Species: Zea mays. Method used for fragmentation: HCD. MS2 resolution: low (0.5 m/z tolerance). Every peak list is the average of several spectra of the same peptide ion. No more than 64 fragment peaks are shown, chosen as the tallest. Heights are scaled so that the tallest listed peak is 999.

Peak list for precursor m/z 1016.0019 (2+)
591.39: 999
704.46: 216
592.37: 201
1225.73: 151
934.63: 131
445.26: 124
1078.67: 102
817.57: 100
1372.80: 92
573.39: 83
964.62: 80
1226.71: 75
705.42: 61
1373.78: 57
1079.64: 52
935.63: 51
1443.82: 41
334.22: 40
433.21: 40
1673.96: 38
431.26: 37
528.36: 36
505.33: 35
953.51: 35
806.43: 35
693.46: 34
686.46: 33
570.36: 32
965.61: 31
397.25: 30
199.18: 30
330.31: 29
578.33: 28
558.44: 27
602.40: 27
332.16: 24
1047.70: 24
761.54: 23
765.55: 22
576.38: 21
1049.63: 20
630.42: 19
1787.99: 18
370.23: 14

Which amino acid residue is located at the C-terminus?
Residue: lysine (K).

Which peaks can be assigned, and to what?
591.39 (y5); 704.46 (y6); 817.57 (y7); 964.62 (y8); 1078.67 (y9); 1225.73 (y10); 1372.80 (y11); 1443.82 (y12); 1673.96 (y14); 806.43 (b7); 953.51 (b8); 573.39 (y5-H2O); 686.46 (y6-H2O); 570.36 (b5-H2O); 1049.63 (b9-H2O); 330.31 (a3); 445.26 (a4); 592.37 (y5 13C); 705.42 (y6 13C); 965.61 (y8 13C); 1079.64 (y9 13C); 1226.71 (y10 13C); 1373.78 (y11 13C)

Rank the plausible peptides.
MILDDAFFNFLLPSMEK, probability 99%

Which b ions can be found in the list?
b7 and b8.

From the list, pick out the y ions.
y5, y6, y7, y8, y9, y10, y11, y12 and y14.

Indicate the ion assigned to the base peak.
The peak at m/z 591.39 is y5: the last 5 residues (PSMEK), charge 1+.

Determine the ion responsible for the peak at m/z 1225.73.
It is y10 at m/z 1225.73: the last 10 residues (FNFLLPSMEK), charge 1+.